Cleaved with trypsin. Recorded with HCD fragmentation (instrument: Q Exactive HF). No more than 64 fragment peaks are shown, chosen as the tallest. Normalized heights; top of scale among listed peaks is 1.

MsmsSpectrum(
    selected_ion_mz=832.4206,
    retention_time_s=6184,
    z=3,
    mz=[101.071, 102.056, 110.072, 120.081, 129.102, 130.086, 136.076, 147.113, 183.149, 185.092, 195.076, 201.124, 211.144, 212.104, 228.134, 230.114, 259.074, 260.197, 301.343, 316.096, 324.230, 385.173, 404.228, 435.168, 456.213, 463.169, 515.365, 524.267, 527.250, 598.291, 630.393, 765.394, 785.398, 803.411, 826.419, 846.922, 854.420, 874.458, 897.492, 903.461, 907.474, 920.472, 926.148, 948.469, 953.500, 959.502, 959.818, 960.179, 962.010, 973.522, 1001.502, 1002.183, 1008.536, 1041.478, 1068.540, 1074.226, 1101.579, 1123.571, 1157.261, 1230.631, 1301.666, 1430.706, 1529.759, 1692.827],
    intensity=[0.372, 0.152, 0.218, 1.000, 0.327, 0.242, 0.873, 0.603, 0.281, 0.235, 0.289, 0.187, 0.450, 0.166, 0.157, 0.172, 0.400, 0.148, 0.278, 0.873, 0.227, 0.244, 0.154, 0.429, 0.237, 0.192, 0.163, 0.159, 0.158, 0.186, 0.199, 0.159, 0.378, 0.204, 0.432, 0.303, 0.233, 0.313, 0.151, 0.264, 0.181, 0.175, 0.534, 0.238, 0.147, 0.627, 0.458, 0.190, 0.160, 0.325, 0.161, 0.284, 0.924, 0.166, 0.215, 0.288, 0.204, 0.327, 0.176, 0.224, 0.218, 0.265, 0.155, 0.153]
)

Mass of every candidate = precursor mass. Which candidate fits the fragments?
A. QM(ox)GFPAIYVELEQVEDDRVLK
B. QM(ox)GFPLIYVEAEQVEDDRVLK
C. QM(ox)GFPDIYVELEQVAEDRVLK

Best fit: B
Matches (b and y ions) = 9 for A, 17 for B and 5 for C.

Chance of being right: 99%
Peak annotations: a1 (101.071), imm(E) (102.056), imm(F) (120.081), y1-H2O (129.102), y1-NH3 (130.086), imm(Y) (136.076), y1 (147.113), int(PL-CO) (183.149), int(PL) (211.144), b2-CH4SO (212.104), int(QV) (228.134), b2-NH3 (259.074), y2 (260.197), b3-NH3 (316.096), int(PLI) (324.230), b4-NH3 (463.169), y4 (515.365), y5 (630.393), y13 2+ (765.394), b7-H2O (785.398), b7 (803.411), precursor-H2O 3+ (826.419), y14 2+ (846.922), y7 (874.458), y15 2+ (903.461), b8-H2O (948.469), y8 (973.522), y17 2+ (1008.536), y9 (1101.579), y10 (1230.631), y11 (1301.666), y12 (1430.706), y13 (1529.759), y14 (1692.827)